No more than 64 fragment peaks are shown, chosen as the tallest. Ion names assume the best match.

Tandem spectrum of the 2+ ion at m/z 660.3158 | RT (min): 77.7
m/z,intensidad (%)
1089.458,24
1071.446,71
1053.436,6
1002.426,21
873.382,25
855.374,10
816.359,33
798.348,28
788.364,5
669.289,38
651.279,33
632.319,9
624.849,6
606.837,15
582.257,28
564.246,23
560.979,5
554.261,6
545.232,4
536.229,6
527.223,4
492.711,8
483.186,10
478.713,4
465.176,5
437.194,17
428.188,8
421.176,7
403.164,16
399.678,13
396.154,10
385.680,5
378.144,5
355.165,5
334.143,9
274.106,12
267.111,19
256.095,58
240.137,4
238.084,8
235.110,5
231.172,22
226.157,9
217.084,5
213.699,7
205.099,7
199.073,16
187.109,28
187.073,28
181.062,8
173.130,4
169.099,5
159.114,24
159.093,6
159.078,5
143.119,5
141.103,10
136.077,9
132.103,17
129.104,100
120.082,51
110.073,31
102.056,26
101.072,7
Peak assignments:
132.10,y1
231.17,y2
267.11,b2
396.15,b3
483.19,b4
582.26,b5
669.29,b6
816.36,b7
873.38,b8
437.19,b8++
1002.43,b9
1089.46,b10
545.23,b10++
378.14,b3-H2O
465.18,b4-H2O
564.25,b5-H2O
651.28,b6-H2O
798.35,b7-H2O
399.68,b7-H2O++
855.37,b8-H2O
428.19,b8-H2O++
492.71,b9-H2O++
1071.45,b10-H2O
536.23,b10-H2O++
554.26,a5
788.36,a7
159.08,internal GE-CO
159.11,internal SV-CO
169.10,internal SV-H2O
187.07,internal GE
187.11,internal SV
199.07,internal ES-H2O
205.10,internal FG
217.08,internal ES
235.11,internal SF
256.10,internal GES-H2O
274.11,internal GES
334.14,internal FGE
421.18,internal SFGE
102.06,immonium E
110.07,immonium H
120.08,immonium F
Best hit: HEESVSFGESVL (99%)
PTMs: none | Explained intensity: 76% | Protein match: HMG box-containing protein 1 (HBP1, O60381) | Taxon: Homo sapiens | Order not fixed by the main ion series: H1-E2

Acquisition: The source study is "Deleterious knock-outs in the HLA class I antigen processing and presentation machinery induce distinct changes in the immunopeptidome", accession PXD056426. Source species: Homo sapiens. The spectra come from peptides that were not subjected to protease digestion. Spectra from Q Exactive HF, fragmentation method HCD.